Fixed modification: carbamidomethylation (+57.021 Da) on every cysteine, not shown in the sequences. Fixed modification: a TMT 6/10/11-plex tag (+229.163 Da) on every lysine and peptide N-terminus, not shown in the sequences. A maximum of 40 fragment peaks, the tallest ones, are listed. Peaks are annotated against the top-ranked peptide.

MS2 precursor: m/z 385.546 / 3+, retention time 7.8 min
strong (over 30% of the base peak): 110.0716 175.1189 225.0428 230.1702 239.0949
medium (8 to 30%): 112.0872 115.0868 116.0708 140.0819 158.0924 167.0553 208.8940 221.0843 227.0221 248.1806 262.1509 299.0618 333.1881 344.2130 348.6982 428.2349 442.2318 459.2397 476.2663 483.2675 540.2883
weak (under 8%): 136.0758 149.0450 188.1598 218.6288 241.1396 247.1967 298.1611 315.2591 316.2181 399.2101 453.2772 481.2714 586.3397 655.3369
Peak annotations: 175.12 (y1) | 483.27 (y5) | 540.29 (y6) | 348.70 (y7++) | 344.21 (b1) | 459.24 (b2) | 442.23 (b7++) | 158.09 (y1-NH3) | 655.34 (b4-NH3) | 316.22 (a1) | 112.09 (immonium R-NH3) | 230.17 (cleaved tag)
Peptide matches:
#1 NDRGPGGPR: 99%
PTMs: only the fixed ones | Chemical formula: C44[13C]4H80N17[15N]O15 | Calculated mass: 1153.6155 Da | Explained intensity: 31% | Bonds covered: 6 of 8 | From protein: Ras GTPase-activating protein-binding protein 2 (G3BP2, Q9UN86) | Residues: 430-438 | Neutral mass: 1153.616 Da | Stretches of unproven order: P5-G7

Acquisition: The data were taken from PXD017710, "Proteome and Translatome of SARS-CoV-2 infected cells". The origin of the sample is Homo sapiens. The sample: run type: fraction series; material: cells; fraction: 4. The digesting enzyme was trypsin. Spectra were acquired by HCD fragmentation; the instrument was Q Exactive HF.